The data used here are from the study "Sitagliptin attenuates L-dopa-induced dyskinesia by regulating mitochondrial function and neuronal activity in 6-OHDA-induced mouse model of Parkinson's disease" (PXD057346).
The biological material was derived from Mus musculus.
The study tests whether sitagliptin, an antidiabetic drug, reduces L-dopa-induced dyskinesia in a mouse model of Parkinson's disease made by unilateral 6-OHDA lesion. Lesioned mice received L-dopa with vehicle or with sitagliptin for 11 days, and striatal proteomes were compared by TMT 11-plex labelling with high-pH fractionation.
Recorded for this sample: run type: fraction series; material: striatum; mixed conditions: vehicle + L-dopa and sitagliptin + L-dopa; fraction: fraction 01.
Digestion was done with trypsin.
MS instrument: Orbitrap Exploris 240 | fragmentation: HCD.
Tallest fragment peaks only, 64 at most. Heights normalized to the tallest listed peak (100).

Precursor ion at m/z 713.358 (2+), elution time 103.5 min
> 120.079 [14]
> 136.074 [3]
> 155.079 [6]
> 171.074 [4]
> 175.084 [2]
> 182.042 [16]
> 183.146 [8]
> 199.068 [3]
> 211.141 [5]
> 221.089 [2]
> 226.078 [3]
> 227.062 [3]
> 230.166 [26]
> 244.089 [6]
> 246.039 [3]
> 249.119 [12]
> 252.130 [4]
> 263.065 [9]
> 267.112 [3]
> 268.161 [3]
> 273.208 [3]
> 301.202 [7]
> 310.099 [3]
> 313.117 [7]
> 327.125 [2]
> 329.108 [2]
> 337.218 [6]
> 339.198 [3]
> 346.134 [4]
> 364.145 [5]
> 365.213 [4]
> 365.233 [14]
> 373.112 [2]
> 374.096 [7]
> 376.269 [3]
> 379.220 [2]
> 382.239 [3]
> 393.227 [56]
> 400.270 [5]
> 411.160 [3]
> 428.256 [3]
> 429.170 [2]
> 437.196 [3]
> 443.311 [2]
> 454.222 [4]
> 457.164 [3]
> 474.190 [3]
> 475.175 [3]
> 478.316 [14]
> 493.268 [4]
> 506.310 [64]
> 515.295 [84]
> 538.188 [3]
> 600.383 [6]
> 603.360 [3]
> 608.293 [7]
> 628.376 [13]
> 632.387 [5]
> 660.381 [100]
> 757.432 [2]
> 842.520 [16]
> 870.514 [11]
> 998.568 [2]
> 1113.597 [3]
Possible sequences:
  (+229.16)-YLPGPLQDM(+15.99)F (prob. 99%)
Chemical formula: C64[13C]4H101N12[15N]O18S
Calculated monoisotopic mass: 1424.7213 Da
Backbone bonds with an ion: 8 of 9
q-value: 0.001
Neutral mass: 1424.701 Da
Ions assigned:
- 313.117: y2
- 393.227: b1
- 506.310: b2
- 603.360: b3
- 660.381: b4
- 757.432: b5
- 870.514: b6
- 998.568: b7
- 1113.597: b8
- 249.119: y2-CH4SO
- 364.145: y3-CH4SO
- 538.188: y4-H2O
- 365.233: a1
- 478.316: a2
- 632.387: a4
- 842.520: a6
- 155.079: internal PG
- 183.146: internal LP-CO
- 211.141: internal LP
- 244.089: internal QD
- 252.130: internal PGP
- 263.065: internal DM(+15.99)
- 268.161: internal LPG
- 339.198: internal PLQ
- 365.213: internal LPGP
- 454.222: internal PLQD
- 493.268: internal PGPLQ
- 608.293: internal PGPLQD
- 120.079: immonium F
- 136.074: immonium Y
- 230.166: tag ion